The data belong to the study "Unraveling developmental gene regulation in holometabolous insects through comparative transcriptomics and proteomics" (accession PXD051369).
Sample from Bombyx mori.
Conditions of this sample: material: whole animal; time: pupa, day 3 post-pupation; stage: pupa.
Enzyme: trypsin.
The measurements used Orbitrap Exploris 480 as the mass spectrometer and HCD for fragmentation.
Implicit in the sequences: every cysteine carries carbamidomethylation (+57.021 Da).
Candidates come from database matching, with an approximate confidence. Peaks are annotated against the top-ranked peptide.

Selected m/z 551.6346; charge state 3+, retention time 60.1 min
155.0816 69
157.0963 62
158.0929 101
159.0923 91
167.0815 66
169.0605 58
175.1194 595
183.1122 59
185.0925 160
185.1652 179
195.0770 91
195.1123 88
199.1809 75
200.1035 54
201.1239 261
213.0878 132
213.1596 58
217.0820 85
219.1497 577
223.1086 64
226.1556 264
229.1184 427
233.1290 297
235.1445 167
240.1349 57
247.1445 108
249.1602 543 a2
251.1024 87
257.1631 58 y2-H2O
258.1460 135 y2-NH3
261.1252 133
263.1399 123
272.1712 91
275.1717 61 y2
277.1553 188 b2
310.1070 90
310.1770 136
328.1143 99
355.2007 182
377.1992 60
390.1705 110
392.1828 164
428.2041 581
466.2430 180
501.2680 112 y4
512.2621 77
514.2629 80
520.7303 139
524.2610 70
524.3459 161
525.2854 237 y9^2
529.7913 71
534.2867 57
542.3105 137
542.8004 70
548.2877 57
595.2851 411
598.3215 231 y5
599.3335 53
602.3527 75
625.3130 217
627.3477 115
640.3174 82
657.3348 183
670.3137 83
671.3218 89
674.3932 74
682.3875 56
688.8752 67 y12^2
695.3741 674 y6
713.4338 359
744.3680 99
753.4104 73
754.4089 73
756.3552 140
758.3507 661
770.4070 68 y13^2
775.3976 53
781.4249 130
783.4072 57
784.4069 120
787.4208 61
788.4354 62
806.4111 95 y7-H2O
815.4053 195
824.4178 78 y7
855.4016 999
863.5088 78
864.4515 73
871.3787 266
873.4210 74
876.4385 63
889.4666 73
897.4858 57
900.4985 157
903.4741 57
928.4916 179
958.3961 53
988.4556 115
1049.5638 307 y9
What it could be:
1) LYVEVPKEPPPEQK (confidence 99%)
Chemical formula: C77H121N17O23
Monoisotopic mass: 1651.8821 Da
Share of listed intensity explained: 18%
Cleavages seen: 8 of 13
Species: Bombyx mori
Stretches of unproven order: V3-V5, P6-K7, P11-E12, Q13-K14